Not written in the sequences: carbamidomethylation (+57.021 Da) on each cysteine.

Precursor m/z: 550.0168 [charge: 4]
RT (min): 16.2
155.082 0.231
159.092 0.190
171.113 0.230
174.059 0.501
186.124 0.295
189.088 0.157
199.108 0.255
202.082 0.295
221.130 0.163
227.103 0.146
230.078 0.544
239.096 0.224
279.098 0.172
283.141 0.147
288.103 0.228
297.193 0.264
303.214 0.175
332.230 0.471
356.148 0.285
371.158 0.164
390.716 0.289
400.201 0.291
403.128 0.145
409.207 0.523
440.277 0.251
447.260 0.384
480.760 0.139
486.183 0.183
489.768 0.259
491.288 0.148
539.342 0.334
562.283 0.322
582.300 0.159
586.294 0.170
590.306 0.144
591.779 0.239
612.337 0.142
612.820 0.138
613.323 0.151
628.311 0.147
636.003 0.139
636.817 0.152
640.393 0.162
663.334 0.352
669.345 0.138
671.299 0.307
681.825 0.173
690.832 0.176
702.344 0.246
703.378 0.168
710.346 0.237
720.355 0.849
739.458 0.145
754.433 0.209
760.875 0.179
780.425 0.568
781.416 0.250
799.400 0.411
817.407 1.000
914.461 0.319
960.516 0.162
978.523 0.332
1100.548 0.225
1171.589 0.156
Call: [+42.0106]-MNDPAKKPEEPTPGTDDGKK - 99%
Modified residues: acetylation on the N-terminus; Formula: C92H149N25O35S; Calculated monoisotopic mass: 2196.0369 Da; Precursor error: +0.6 ppm; Intensity explained: 43%; Cleavages seen: 10 of 19; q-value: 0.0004; From protein: Probable H/ACA ribonucleoprotein complex subunit 1 (si:dkey-248g15.3, A0A1S3NVZ3); Position in protein: 1-20; Protein's organism: Salmo salar; Residues whose order the peaks leave open: P4-E10, P11-T12, G18-K20
Peak labels: 174.059 [b1+] | 288.103 [b2+] | 297.193 [int(PAK)] | 332.230 [y3+] | 356.148 [int(PEE)] | 371.158 [int(PGTD)] | 400.201 [y8-H2O++] | 403.128 [b3+] | 409.207 [y8++] | 447.260 [y4+] | 486.183 [int(PGTDD)] | 562.283 [y5+] | 591.779 [b10++] | 663.334 [y6+] | 681.825 [b12-H2O++] | 690.832 [b12++] | 702.344 [y7-H2O+] | 720.355 [y7+] | 799.400 [y8-H2O+] | 817.407 [y8+]

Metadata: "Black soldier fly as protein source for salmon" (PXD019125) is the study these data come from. The biological material was derived from Salmo salar. Proteins were digested with trypsin. The instrument in this experiment was Q Exactive; ions were fragmented by HCD.